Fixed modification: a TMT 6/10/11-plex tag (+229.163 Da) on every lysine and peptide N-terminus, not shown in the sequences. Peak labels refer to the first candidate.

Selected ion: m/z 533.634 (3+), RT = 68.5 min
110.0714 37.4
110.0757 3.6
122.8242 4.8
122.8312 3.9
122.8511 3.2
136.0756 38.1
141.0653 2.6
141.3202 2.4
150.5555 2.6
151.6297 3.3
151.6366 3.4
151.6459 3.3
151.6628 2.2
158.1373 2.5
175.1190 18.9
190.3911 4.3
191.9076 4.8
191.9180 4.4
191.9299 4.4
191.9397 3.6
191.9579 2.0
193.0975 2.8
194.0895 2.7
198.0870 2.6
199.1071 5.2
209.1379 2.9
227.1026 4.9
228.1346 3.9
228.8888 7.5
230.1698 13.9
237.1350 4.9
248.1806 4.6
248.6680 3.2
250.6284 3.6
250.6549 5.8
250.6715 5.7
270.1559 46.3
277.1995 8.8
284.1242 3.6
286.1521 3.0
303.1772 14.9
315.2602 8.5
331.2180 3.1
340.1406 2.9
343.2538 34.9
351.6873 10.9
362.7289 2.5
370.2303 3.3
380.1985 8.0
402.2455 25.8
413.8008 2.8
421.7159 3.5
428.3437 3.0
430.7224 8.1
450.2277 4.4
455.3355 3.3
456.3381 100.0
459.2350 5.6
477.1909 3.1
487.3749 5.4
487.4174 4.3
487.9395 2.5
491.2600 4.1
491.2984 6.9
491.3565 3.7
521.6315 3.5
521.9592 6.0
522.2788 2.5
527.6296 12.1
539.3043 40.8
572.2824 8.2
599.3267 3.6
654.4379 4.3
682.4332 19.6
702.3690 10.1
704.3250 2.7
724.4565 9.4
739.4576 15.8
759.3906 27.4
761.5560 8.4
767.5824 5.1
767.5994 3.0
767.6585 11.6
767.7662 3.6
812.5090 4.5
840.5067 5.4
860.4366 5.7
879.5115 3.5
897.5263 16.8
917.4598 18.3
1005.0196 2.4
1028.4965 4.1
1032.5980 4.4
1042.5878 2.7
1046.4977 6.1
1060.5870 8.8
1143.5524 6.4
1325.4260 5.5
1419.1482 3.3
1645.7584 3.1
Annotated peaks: y1+ at 175.1190 | y2+ at 303.1772 | y3+ at 402.2455 | y4+ at 539.3043 | y4++ at 270.1559 | y5+ at 702.3690 | y5++ at 351.6873 | y6+ at 759.3906 | y6++ at 380.1985 | y7+ at 860.4366 | y7++ at 430.7224 | y8+ at 917.4598 | y8++ at 459.2350 | y9+ at 1046.4977 | y10+ at 1143.5524 | y10++ at 572.2824 | b1+ at 343.2538 | b2+ at 456.3381 | b4+ at 682.4332 | b5+ at 739.4576 | b6+ at 840.5067 | b7+ at 897.5263 | b8+ at 1060.5870 | b9++ at 599.3267 | y2-NH3+ at 286.1521 | y4-NH3+ at 522.2788 | y7-H2O++ at 421.7159 | y8-H2O++ at 450.2277 | y9-H2O+ at 1028.4965 | b7-H2O+ at 879.5115 | a1+ at 315.2602 | a2+ at 428.3437 | a4+ at 654.4379 | a6+ at 812.5090 | a8+ at 1032.5980 | precursor-H2O+++ at 527.6296 | int PE-CO at 199.1071 | int HV-CO at 209.1379 | int PE at 227.1026 | int VQ at 228.1346 | int HV at 237.1350 | int PEG at 284.1242 | imm(H) at 110.0714 | imm(Y) at 136.0756 | whole tag at 230.1698
Assignment: ILPEGTGYHVQR
Posterior probability: 0.99
PTMs: only the fixed ones
Formula: C69[13C]4H116N19[15N]O20
Calculated mass: 1597.8779 Da
Bond coverage: 11 of 11
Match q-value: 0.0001
Order not shown by the fragments: none

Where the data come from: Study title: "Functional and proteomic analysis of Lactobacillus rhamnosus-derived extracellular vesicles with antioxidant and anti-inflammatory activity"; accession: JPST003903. Organism: Lacticaseibacillus rhamnosus. Experimental condition: strain: BS-Pro-8 (KCTC 15876BP); material: bacterial vesicles (extracellular vesicles and cell-derived vesicles, pooled); method: TMT 6-plex, nano-LC C18, Orbitrap Exploris 480; tmt channels: extracellular vesicles and cell-derived vesicles. Proteins were proteolysed with trypsin. Note that fragmentation was by HCD.